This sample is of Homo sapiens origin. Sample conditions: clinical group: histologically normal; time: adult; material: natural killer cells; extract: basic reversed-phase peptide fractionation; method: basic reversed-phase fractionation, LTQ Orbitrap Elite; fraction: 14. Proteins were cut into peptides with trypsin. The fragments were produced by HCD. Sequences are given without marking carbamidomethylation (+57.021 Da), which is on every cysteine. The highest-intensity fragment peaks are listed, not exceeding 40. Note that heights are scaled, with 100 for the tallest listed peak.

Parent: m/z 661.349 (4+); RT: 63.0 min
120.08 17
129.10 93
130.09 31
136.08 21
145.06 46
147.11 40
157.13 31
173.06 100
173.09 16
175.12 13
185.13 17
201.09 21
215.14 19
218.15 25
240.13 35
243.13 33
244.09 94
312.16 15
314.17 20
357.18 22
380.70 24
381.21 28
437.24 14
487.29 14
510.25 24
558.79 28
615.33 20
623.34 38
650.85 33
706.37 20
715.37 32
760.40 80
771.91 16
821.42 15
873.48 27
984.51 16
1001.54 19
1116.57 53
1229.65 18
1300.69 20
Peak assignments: y(1)-H2O (129.10) | y(1)-NH3 (130.09) | imm. Y (136.08) | a(1) (145.06) | y(1) (147.11) | AL-CO internal (157.13) | b(1) (173.06) | EA-CO internal (173.09) | AL internal (185.13) | EA internal (201.09) | LE-CO internal (215.14) | y(2) (218.15) | LE internal (243.13) | b(2) (244.09) | ALE internal (314.17) | b(3) (357.18) | y(6)^2+ (380.70) | y(3) (381.21) | y(7)^2+ (437.24) | KTEK internal (487.29) | y(4) (510.25) | y(9)^2+ (558.79) | y(10)^2+ (615.33) | y(5) (623.34) | y(11)^2+ (650.85) | y(12)-H2O^2+ (706.37) | b(6) (715.37) | y(6) (760.40) | y(13)^2+ (771.91) | b(14)^2+ (821.42) | y(7) (873.48) | y(8)-NH3 (984.51) | y(8) (1001.54) | y(9) (1116.57) | y(10) (1229.65) | y(11) (1300.69)
Possible sequences:
* (carb)-EALEKTEKQLEAIDQLHLEYAK: 0.99
Chemical formula: C116H188N30O40; Explained intensity: 94%; Cleavages seen: 16 of 21; Protein match: Alpha-actinin-4 (ACTN4, O43707); Protein positions: 514-535